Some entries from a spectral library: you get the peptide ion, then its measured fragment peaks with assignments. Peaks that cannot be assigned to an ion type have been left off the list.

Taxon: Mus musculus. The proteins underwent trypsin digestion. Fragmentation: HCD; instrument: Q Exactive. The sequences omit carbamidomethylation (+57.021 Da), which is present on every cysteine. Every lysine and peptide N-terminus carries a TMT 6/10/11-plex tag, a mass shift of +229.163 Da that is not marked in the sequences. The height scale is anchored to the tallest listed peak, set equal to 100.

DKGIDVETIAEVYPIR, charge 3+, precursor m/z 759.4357
1404.737 -- 2 (y12)
1289.711 -- 9 (y11)
1190.643 -- 3 (y10)
1061.595 -- 12 (y9)
987.591 -- 4 (b5)
966.554 -- 3 (y15++)
960.552 -- 5 (y8)
847.468 -- 17 (y7)
829.462 -- 3 (y7-H2O)
815.458 -- 7 (b11++)
776.431 -- 7 (y6)
750.938 -- 7 (b10++)
715.420 -- 6 (b9++)
706.413 -- 4 (b9-H2O++)
658.877 -- 18 (b8++)
649.871 -- 24 (b8-H2O++)
647.388 -- 15 (y5)
643.397 -- 5 (internal KGID)
608.353 -- 24 (b7++)
548.319 -- 7 (y4)
543.832 -- 9 (b6++)
531.292 -- 4 (y4-NH3)
494.297 -- 100 (b5++)
436.784 -- 7 (b4++)
385.256 -- 9 (y3)
380.242 -- 7 (b3++)
368.229 -- 14 (y3-NH3)
351.731 -- 3 (b2++)
345.197 -- 16 (b1)
300.156 -- 3 (internal AEV)
230.170 -- 19 (intact tag)
211.144 -- 6 (internal PI)
201.087 -- 5 (internal AE)
183.149 -- 10 (internal PI-CO)
175.119 -- 22 (y1)
158.092 -- 3 (y1-NH3)
136.076 -- 6 (imm(Y))
102.055 -- 2 (imm(E))
Probability correct: 99%

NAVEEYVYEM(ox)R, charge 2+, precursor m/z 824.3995
1326.637 -- 4 (b9)
1240.583 -- 10 (y10-CH4SO)
1197.601 -- 7 (b8)
1169.542 -- 9 (y9-CH4SO)
1070.480 -- 13 (y8-CH4SO)
1034.537 -- 33 (b7)
1006.536 -- 7 (a7)
941.436 -- 15 (y7-CH4SO)
935.468 -- 59 (b6)
918.442 -- 5 (b6-NH3)
907.474 -- 14 (a6)
812.394 -- 19 (y6-CH4SO)
792.901 -- 82 (p-CH4SO++ 13C)
792.400 -- 78 (p-CH4SO++)
772.404 -- 60 (b5)
744.408 -- 7 (a5)
649.333 -- 5 (y5-CH4SO)
643.361 -- 40 (b4)
615.366 -- 5 (a4)
550.265 -- 8 (y4-CH4SO)
514.320 -- 44 (b3)
486.324 -- 11 (a3)
415.251 -- 65 (b2)
387.256 -- 30 (a2)
387.199 -- 5 (y3-CH4SO)
344.214 -- 68 (b1)
322.155 -- 11 (y2)
316.218 -- 24 (a1)
293.114 -- 12 (internal EY)
265.119 -- 6 (internal EY-CO)
258.156 -- 100 (y2-CH4SO)
230.170 -- 84 (intact tag)
175.119 -- 46 (y1)
158.093 -- 26 (y1-NH3)
136.076 -- 51 (imm(Y))
112.087 -- 11 (imm(R-NH3))
102.056 -- 6 (imm(E))
Probability correct: 99%